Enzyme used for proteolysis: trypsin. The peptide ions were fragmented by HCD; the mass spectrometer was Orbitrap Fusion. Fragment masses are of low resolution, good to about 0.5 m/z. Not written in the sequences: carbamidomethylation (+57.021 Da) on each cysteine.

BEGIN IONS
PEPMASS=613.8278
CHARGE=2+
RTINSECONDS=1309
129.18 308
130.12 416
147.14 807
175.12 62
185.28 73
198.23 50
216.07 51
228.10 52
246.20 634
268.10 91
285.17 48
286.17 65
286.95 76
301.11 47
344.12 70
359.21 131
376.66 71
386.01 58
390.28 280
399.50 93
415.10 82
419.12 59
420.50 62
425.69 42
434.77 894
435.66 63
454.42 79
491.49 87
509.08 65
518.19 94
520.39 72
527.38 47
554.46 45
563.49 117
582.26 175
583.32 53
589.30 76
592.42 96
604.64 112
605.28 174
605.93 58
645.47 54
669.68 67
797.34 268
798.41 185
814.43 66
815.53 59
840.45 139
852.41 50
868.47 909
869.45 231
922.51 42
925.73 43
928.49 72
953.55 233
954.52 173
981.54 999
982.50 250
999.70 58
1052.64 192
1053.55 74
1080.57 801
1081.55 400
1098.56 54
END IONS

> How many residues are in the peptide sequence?
Residue count: 11.

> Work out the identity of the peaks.
ion	m/z
y1 +K	147.14
y2 +V	246.20
y3 +L	359.21
y6 +SQA	645.47
b2 +[Gln->pyro-Glu]-QR	268.10
b5 +GQE	582.26
b7 +SQ	797.34
b7^2	399.50
b8 +A	868.47
b8^2	434.77
b9 +L	981.54
b9^2	491.49
b10 +V	1080.57
y1-18	129.18
y1-17	130.12
y2-18	228.10
y10-17	1098.56
a8	840.45
a9	953.55
precursor-18^2	604.64
b5+i	583.32
b8+i	869.45
b9+i	982.50
b10+i	1081.55

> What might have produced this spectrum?
[Gln->pyro-Glu]-QRGQESQALVK
Conf.: very high, 99%
Other candidates: none close

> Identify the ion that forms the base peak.
m/z 981.54 is due to b9, that is, the first 9 residues (QRGQESQAL), charge 1+.

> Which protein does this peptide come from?
PQQ-dependent methanol/ethanol family dehydrogenase (KEC54_28640, A0AAX3WR23), residues 83 to 93; it is shared, with other genes numbering 2.

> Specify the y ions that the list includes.
y1, y2, y3 and y6.